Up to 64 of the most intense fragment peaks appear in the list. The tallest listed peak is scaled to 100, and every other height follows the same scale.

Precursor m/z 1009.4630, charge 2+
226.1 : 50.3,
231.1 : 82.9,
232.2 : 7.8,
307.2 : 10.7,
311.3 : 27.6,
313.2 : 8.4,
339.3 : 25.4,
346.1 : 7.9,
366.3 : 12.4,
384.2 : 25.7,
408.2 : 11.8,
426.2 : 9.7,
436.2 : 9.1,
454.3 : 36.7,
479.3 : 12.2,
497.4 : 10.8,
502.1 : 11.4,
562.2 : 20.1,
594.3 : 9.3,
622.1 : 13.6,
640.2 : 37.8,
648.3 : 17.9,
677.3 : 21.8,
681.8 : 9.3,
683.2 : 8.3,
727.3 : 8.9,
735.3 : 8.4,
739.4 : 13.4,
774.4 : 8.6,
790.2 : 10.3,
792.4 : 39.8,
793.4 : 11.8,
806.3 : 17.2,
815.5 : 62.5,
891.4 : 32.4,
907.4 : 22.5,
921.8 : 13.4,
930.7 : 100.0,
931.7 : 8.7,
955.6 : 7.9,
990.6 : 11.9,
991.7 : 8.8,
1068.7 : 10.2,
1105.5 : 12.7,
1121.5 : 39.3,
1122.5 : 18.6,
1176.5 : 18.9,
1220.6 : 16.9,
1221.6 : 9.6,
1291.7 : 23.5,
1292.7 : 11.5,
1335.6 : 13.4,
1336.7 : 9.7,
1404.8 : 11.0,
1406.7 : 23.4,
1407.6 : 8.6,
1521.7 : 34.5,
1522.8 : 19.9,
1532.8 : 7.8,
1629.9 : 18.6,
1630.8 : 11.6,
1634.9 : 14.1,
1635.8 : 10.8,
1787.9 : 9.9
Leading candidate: ASPGAIDADVTLDGSKSSDPD
Estimated confidence: 99%
Monoisotopic mass: 2016.9124 Da
Bond coverage: 14 of 20
Order not fixed by the main ion series: A1-S2, P3-G4, T11-L12, K16-S18, P20-D21
Peak identities: 930.7: y19(2+) | 231.1: y2 | 792.4: y8 | 1121.5: y11 | 1521.7: y15 | 384.2: b5 | 1406.7: y14 | 907.4: y9 | 1522.8: y15 iso1 | 1122.5: y11 iso1 | 648.3: y6 | 1220.6: y12 | 1634.9: y16 | 1335.6: y13 | 366.3: b5-18 | 479.3: b6-18 | 793.4: y8 iso1 | 1635.8: y16 iso1 | 497.4: b6 | 1787.9: b19 | 1336.7: y13 iso1 | 1221.6: y12 iso1 | 594.3: b7-18 | 1407.6: y14 iso1 | 774.4: y8-18 | 735.3: y7 | 313.2: b4 | 346.1: y3

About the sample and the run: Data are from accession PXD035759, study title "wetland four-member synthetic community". Experimental condition: organism: Ruminiclostridium cellulolyticum + Desulfovibrio vulgaris + Methanospirillum hungatei + Methanosaeta concilii; strain: H10 + Hildenborough + JF-1 + GP6; material: cells (quad-culture cell pellet); medium: modified VM medium with 10 g/L cellulose. Protein digestion was performed with trypsin. Fragmentation was carried out by HCD, with LTQ Orbitrap Elite as the instrument. MS2 resolution: low (0.5 m/z tolerance).